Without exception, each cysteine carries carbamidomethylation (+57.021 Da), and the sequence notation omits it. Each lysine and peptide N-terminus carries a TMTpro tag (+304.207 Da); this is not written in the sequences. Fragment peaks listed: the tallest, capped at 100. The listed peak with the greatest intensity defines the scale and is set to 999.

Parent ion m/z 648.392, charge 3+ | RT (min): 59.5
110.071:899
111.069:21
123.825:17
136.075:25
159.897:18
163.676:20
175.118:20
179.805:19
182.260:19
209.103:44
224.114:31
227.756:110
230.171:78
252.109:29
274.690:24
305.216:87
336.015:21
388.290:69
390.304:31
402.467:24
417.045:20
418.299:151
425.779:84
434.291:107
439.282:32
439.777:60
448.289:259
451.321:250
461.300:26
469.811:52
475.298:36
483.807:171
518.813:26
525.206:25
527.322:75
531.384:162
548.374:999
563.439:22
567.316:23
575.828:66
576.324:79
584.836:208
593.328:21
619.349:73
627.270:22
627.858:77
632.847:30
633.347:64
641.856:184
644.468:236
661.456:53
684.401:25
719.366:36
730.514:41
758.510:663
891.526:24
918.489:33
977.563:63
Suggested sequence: LLLNHASDNIPK
Probability: 0.99
PTMs: only the fixed ones
Intensity explained: 84%
Source protein: DNA replication complex GINS protein PSF2 (GINS2, Q9Y248)
Measured neutral mass: 1942.154 Da
Order not shown by the fragments: none
Peak identities:
y1: 451.321
y2: 548.374
y2^2: 274.690
y3: 661.456
y6: 977.563
y8^2: 593.328
b1: 418.299
b2: 531.384
b3: 644.468
b4: 758.510
b5^2: 448.289
b6^2: 483.807
b7^2: 527.322
b8^2: 584.836
b9^2: 641.856
y1-NH3: 434.291
b5-H2O^2: 439.282
b5-NH3^2: 439.777
b6-NH3^2: 475.298
b7-NH3^2: 518.813
b8-H2O^2: 575.828
b8-NH3^2: 576.324
b9-H2O^2: 632.847
b9-NH3^2: 633.347
a1: 390.304
a4: 730.514
HA internal: 209.103
NH-CO internal: 224.114
NH internal: 252.109
immonium H: 110.071
intact tag: 305.216

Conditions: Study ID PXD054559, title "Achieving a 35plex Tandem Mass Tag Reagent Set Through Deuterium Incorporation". Sample: Homo sapiens. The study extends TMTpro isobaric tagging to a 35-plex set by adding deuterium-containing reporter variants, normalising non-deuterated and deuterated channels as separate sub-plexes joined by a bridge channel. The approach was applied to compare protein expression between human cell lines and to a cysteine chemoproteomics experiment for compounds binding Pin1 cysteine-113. Digestion: trypsin. Precursors were fragmented using HCD.